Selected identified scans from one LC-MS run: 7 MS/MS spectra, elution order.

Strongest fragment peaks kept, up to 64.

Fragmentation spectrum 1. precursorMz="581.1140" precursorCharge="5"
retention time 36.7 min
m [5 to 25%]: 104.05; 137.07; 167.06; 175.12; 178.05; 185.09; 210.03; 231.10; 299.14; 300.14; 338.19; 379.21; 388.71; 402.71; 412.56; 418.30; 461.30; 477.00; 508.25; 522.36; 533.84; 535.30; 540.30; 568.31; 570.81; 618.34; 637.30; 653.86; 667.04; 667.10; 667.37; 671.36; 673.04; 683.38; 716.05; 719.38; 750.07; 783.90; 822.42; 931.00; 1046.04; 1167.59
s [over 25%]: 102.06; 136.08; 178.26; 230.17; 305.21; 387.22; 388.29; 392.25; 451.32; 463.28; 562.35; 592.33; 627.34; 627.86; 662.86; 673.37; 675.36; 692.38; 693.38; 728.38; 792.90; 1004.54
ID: (tmtpro)-SAETEK(tmtpro)EMANMK(tmtpro)EEFGR as its M+2 isotope
Confidence: probable
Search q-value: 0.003
Organism: Mus musculus
Neutral mass: 2900.534 Da (M+2 peak)
Annotation:
immonium E 102.06
immonium M 104.05
y1 175.12
cleaved tag 305.21
y3 379.21
b1 392.25
b2 463.28
y4 508.25
y6(2+) 535.30
b3 592.33
b6(2+) 627.86
y5 637.30
b4-18 675.36
b7-18(2+) 683.38
b7(2+) 692.38
b4 693.38
b5 822.42

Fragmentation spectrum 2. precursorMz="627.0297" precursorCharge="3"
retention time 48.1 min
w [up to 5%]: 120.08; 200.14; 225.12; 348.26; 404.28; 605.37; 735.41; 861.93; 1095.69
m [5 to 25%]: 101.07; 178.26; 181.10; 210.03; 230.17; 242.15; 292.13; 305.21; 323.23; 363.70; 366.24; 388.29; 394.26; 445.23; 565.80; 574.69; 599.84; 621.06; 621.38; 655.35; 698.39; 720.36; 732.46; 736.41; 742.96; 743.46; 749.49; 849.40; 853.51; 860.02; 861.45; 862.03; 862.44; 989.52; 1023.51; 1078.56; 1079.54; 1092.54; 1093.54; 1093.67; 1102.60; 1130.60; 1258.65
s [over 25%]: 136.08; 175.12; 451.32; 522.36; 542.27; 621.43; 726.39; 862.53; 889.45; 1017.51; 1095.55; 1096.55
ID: RAQADLAYQLQVAK(tmtpro)
Confidence: confident
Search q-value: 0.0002
Organism: Mus musculus
Neutral mass: 1878.067 Da
Annotation:
immonium Q 101.07
immonium Y 136.08
internal QL 242.15
internal YQ 292.13
cleaved tag 305.21
b7(2+) 363.70
b8(2+) 445.23
y1 451.32
y2 522.36
b5 542.27
b10(2+) 565.80
y3 621.43
b6 655.35
a7 698.39
b7 726.39
y4-17 732.46
y4 749.49
b8 889.45
a9 989.52
b9 1017.51
a10 1102.60
b10 1130.60
b11 1258.65

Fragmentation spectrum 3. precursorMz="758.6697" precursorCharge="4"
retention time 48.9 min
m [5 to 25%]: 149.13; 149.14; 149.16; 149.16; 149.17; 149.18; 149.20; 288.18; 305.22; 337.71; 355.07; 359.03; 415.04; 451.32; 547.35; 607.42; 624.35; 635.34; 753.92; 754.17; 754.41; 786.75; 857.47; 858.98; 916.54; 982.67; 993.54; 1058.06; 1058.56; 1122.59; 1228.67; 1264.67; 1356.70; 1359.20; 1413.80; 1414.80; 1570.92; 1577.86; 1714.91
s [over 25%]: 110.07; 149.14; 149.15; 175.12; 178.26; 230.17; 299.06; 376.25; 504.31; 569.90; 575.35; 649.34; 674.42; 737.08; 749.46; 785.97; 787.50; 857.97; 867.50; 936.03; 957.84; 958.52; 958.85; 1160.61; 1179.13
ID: (tmtpro)-AQAVLEEDHYGMEDVK(tmtpro)K(tmtpro)R as its M+1 isotope
Confidence: confident
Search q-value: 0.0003
Organism: Mus musculus
Neutral mass: 3030.650 Da (M+1 peak)
Annotation:
immonium H 110.07
y1 175.12
cleaved tag 305.22
b1 376.25
b2 504.31
a3 547.35
y4(2+) 569.90
b3 575.35
y2 607.42
y10(3+) 624.35
b9(2+) 649.34
b4 674.42
parent-18(4+) 753.92
parent-17(4+) 754.17
parent-17(4+)+i 754.41
y8(2+) 785.97
b5 787.50
y9-17(2+) 858.98
y9(2+) 867.50
b6 916.54
y10(2+) 936.03
y11(2+) 993.54
y12(2+) 1058.06
y12(2+)+i 1058.56
y13(2+) 1122.59
b8 1160.61
y14(2+) 1179.13
y15(2+) 1228.67
y8 1570.92

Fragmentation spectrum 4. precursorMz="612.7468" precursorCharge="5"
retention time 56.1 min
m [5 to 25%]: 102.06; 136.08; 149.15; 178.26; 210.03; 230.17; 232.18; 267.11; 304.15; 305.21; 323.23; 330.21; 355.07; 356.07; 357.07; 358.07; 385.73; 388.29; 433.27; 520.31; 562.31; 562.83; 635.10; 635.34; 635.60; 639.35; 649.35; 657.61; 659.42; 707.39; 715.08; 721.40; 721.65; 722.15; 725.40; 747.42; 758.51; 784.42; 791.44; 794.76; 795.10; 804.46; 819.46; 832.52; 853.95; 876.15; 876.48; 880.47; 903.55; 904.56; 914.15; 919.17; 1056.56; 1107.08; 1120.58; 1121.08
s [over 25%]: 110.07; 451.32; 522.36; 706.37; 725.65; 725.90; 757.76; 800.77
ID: (tmtpro)-QSEGLTK(tmtpro)EYDRLLEEHAK(tmtpro) as its M+1 isotope
Confidence: confident
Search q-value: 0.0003
Organism: Mus musculus
Neutral mass: 3058.698 Da (M+1 peak)
Annotation:
immonium E 102.06
immonium H 110.07
immonium Y 136.08
internal EH 267.11
cleaved tag 305.21
y3(2+) 330.21
y4-18(2+) 385.73
b1 433.27
y1 451.32
b2 520.31
y2 522.36
b11(3+) 639.35
b3 649.35
y3 659.42
b4 706.37
y13(3+) 747.42
b14(3+) 757.76
b15(3+) 800.77
b5 819.46
y11(2+) 853.95
y17(3+) 876.15
y17(3+)+i 876.48
b10(2+) 880.47

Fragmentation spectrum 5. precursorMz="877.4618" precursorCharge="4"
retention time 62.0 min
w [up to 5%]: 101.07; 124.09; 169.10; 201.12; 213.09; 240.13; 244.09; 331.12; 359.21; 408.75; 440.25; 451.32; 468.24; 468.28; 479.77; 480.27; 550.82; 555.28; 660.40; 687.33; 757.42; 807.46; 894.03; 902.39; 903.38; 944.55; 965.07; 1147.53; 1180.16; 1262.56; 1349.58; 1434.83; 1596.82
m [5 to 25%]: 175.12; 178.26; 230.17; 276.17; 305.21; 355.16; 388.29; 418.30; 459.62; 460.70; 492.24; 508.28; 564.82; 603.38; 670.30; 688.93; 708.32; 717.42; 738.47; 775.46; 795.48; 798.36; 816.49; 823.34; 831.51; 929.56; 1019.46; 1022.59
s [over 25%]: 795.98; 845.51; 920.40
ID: (tmtpro)-LGQGGVQK(tmtpro)VDVPAADLSDQVPDTDSETR as its M+1 isotope
Confidence: confident
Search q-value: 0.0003
Organism: Mus musculus
Neutral mass: 3505.818 Da (M+1 peak)
Annotation:
immonium Q 101.07
internal PA 169.10
y1 175.12
internal LS 201.12
internal PD 213.09
internal PAA 240.13
internal DQ 244.09
y2 276.17
cleaved tag 305.21
internal SDQ 331.12
internal PAAD 355.16
b1 418.30
y8(2+) 460.70
internal PAADL 468.24
y4 492.24
internal PAADLS 555.28
b3 603.38
b4 660.40
b8(2+) 688.93
y6 708.32
b5 717.42
b9(2+) 738.47
internal QK(tmtpro)VD 775.46
b10(2+) 795.98
b6 816.49
y7 823.34
b11(2+) 845.51
b12(2+) 894.03
y8-18 902.39
y8-17 903.38
y8 920.40
b13(2+) 929.56
b7 944.55
b14(2+) 965.07
y9 1019.46
b15(2+) 1022.59
y10 1147.53
b18(2+) 1180.16
y11 1262.56
y12 1349.58

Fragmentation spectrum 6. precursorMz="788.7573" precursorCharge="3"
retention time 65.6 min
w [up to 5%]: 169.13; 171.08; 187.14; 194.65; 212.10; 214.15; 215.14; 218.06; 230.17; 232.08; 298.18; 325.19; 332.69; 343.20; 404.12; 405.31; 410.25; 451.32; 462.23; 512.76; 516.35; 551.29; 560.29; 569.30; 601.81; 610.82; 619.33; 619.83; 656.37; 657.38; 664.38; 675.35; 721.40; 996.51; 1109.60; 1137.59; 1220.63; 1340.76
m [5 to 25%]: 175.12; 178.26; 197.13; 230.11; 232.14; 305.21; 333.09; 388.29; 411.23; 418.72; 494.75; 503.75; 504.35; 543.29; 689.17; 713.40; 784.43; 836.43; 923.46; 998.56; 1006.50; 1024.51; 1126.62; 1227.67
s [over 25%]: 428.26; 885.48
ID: K(tmtpro)AC(cam)GDSTLTQITAGLDPVGR
Confidence: confident
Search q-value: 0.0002
Organism: Mus musculus
Neutral mass: 2363.250 Da
Annotation:
internal PV-28 169.13
y1 175.12
internal TL-28 187.14
internal PV 197.13
internal TQ-18 212.10
internal TL 215.14
internal C(cam)G 218.06
internal TQ 230.11
internal AC(cam) 232.08
y2 232.14
cleaved tag 305.21
internal LTQ-18 325.19
b3(2+) 332.69
internal C(cam)GD 333.09
internal LTQ 343.20
internal AC(cam)GD 404.12
a1 405.31
y4-18 410.25
y4-17 411.23
b5(2+) 418.72
y4 428.26
b6(2+) 462.23
b7-18(2+) 503.75
b2 504.35
b7(2+) 512.76
y5 543.29
b8-18(2+) 560.29
b8(2+) 569.30
b9-18(2+) 610.82
b9(2+) 619.83
y6 656.37
b3 664.38
y7 713.40
b4 721.40
y8 784.43
b5 836.43
y9 885.48
b6 923.46
a7 996.51
y10 998.56
b7-18 1006.50
b7 1024.51
y11-17 1109.60
y11 1126.62
b8 1137.59
b9-18 1220.63
y12 1227.67
y13 1340.76

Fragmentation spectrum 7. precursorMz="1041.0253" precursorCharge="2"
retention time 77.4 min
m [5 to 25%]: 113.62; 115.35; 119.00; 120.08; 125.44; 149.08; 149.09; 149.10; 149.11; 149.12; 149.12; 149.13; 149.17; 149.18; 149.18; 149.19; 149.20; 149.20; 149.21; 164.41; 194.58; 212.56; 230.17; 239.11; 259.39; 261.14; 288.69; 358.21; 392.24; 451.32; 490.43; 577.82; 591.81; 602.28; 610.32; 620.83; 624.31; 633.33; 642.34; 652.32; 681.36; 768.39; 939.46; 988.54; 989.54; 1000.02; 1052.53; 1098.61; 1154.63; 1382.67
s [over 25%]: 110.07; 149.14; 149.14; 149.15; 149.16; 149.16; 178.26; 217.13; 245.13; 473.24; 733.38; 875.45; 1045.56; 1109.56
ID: (tmtpro)-SM(ox)AASGNLGHTPFLDEL as its M+1 isotope
Confidence: confident
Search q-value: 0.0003
Organism: Mus musculus
Neutral mass: 2080.036 Da (M+1 peak)
Annotation:
immonium H 110.07
immonium F 120.08
y2 261.14
b1 392.24
b3 610.32
b4 681.36
y6 733.38
b5 768.39
b7-64 875.45
b7 939.46
b8-64 988.54
b8-64+i 989.54
b9-64 1045.56
b8 1052.53
b9 1109.56

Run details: The sample comes from Mus musculus. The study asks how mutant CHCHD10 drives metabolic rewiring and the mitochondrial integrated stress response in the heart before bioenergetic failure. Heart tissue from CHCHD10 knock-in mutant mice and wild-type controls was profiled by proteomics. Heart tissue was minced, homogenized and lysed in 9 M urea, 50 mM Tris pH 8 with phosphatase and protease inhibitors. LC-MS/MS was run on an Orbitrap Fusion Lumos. Sample conditions: material: heart. The proteins had been digested by trypsin. Fragmentation was carried out by HCD, with Orbitrap Fusion Lumos as the instrument.